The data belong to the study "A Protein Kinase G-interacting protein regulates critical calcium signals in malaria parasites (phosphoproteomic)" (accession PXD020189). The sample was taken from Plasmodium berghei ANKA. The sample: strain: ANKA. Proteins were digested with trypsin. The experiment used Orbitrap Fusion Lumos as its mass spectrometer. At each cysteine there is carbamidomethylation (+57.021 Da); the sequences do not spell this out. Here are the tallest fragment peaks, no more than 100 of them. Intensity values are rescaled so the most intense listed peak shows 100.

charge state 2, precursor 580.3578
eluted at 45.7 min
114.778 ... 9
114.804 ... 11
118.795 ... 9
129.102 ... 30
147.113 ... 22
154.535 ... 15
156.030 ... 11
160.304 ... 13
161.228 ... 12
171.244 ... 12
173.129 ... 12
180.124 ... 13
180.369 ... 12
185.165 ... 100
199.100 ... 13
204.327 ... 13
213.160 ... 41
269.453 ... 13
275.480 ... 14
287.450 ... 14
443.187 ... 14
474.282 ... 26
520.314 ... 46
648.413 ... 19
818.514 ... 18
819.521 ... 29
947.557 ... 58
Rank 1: LVEGIKPYIK - confident
Calculated mass: 1158.7012 Da
Bonds covered: 5 of 9
Organism: Plasmodium berghei
Neutral mass: 1158.701 Da
Stretches of unproven order: L1-V2, G4-I5, P7-I9
Ion assignments: 129.102 y1-H2O+, 147.113 y1+, 185.165 a2+, 213.160 b2+, 474.282 y8++, 520.314 y4+, 648.413 y5+, 818.514 y7+, 947.557 y8+